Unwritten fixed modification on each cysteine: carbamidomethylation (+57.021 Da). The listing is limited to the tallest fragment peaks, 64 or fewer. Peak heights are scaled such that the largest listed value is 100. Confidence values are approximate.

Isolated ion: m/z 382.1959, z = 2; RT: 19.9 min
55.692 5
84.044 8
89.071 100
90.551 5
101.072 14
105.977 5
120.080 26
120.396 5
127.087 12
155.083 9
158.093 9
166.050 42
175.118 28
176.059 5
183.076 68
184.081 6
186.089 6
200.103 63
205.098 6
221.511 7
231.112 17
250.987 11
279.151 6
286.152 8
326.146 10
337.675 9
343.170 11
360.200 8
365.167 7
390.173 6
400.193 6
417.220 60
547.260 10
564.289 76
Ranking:
- AQFGGQR (prob. 0.99)
PTMs: none | Molecular formula: C32H50N12O10 | Monoisotopic mass: 762.3773 Da | Precursor mass error: -0.1 ppm | Bonds covered: 4 of 6 | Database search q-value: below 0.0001 | Species: Streptococcus pneumoniae
Assignments:
- Imm-Q-NH3, 84.044
- Imm-Q, 101.072
- Imm-F, 120.080
- y1-NH3, 158.093
- y1, 175.118
- b2-NH3, 183.076
- b2-NH3 iso1, 184.081
- internal GQ, 186.089
- b2, 200.103
- internal FG, 205.098
- y2-NH3, 286.152
- y3-NH3, 343.170
- y3, 360.200
- y4-NH3, 400.193
- y4, 417.220
- y5-NH3, 547.260
- y5, 564.289

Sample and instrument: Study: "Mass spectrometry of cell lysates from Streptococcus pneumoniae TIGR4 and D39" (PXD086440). The study covers Streptococcus pneumoniae TIGR4 and Streptococcus pneumoniae D39. Proteins were cut into peptides with trypsin. The mass spectrometer used for acquisition was Q Exactive HF.